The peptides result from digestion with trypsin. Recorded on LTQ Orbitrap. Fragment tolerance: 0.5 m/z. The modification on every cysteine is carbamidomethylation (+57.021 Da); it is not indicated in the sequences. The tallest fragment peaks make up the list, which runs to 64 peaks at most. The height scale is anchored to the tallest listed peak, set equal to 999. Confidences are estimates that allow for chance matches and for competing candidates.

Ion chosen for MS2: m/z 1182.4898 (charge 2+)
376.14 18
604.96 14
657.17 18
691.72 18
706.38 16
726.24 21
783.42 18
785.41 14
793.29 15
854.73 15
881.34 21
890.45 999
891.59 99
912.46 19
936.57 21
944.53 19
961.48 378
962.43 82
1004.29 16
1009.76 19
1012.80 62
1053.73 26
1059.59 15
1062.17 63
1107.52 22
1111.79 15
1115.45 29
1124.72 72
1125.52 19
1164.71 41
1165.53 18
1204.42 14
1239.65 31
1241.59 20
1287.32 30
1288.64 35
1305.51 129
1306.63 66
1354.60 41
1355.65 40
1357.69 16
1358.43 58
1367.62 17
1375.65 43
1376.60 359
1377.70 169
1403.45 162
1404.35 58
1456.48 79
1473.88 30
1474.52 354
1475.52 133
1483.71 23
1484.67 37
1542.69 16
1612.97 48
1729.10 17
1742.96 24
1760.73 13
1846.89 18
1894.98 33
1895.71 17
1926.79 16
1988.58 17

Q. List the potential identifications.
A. AAVVES[Phospho]DEEDDYAPSTSAAAASK, 0.99

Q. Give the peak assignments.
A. 706.38 -> y_8, 783.42 -> b_8-H3PO4, 881.34 -> b_8, 890.45 -> y_10, 891.59 -> y_10 M+1, 912.46 -> b_9-H3PO4, 961.48 -> y_11, 962.43 -> y_11 M+1, 1124.72 -> y_12, 1239.65 -> y_13, 1305.51 -> b_12-H3PO4, 1306.63 -> b_12-H3PO4 M+1, 1354.60 -> y_14, 1355.65 -> y_14 M+1, 1376.60 -> b_13-H3PO4, 1377.70 -> b_13-H3PO4 M+1, 1403.45 -> b_12, 1404.35 -> b_12 M+1, 1456.48 -> b_13-H2O, 1474.52 -> b_13, 1475.52 -> b_13 M+1, 1483.71 -> y_15

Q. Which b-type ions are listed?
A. b8, b12 and b13.

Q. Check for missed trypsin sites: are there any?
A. No missed cleavages.

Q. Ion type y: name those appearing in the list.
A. y8, y10, y11, y12, y13, y14 and y15.

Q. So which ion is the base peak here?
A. The m/z 890.45 peak is y_10, meaning the last 10 residues (PSTSAAAASK), charge 1+.